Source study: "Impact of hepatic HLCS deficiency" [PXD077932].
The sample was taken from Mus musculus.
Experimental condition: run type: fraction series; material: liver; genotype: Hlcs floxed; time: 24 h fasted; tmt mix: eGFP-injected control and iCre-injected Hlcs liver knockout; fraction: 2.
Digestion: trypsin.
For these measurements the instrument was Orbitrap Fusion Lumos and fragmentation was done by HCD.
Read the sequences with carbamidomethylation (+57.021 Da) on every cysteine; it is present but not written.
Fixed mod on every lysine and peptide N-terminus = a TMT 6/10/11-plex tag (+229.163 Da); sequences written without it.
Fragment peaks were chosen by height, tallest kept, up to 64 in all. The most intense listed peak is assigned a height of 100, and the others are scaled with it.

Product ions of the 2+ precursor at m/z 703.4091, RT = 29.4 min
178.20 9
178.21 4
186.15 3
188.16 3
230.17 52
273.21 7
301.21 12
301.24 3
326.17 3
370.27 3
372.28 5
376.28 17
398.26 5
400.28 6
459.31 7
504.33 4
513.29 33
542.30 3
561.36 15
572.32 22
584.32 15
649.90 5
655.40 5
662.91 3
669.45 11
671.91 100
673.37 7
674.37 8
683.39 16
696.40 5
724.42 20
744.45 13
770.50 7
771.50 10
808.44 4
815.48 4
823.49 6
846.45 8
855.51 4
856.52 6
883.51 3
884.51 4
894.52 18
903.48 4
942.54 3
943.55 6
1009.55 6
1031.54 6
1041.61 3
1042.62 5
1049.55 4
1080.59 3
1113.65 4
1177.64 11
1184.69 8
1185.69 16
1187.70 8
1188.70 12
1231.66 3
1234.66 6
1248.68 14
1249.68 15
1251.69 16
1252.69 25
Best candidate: AVGDTPIM[+15.9949]K
Posterior probability: 0.90
Modifications: oxidation on M8
Chemical formula: C56[13C]8H110N12[15N]2O18S
Calculated mass: 1404.8052 Da
Error: -1.1 ppm
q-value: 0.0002
Protein's organism: Mus musculus
Precursor neutral mass: 1404.804 Da
Residues whose order the peaks leave open: G3-D4, P6-I7
Marked peaks:
178.20 9 ?
178.21 4 ?
186.15 3 ?
188.16 3 ?
230.17 52 whole tag
273.21 7 a1
301.21 12 b1
301.24 3 ?
326.17 3 ?
370.27 3 ?
372.28 5 a2
376.28 17 y1
398.26 5 ?
400.28 6 b2
459.31 7 y2-CH4SO
504.33 4 ?
513.29 33 ?
542.30 3 ?
561.36 15 ?
572.32 22 b4
584.32 15 ?
649.90 5 ?
655.40 5 ?
662.91 3 ?
669.45 11 y4-CH4SO
671.91 100 ?
673.37 7 b5
674.37 8 ?
683.39 16 ?
696.40 5 ?
724.42 20 ?
744.45 13 ?
770.50 7 y5-CH4SO
771.50 10 ?
808.44 4 ?
815.48 4 ?
823.49 6 ?
846.45 8 ?
855.51 4 a7
856.52 6 ?
883.51 3 b7
884.51 4 ?
894.52 18 ?
903.48 4 ?
942.54 3 y7-CH4SO
943.55 6 ?
1009.55 6 ?
1031.54 6 ?
1041.61 3 y8-CH4SO
1042.62 5 ?
1049.55 4 ?
1080.59 3 ?
1113.65 4 ?
1177.64 11 ?
1184.69 8 ?
1185.69 16 ?
1187.70 8 ?
1188.70 12 ?
1231.66 3 ?
1234.66 6 ?
1248.68 14 ?
1249.68 15 ?
1251.69 16 ?
1252.69 25 ?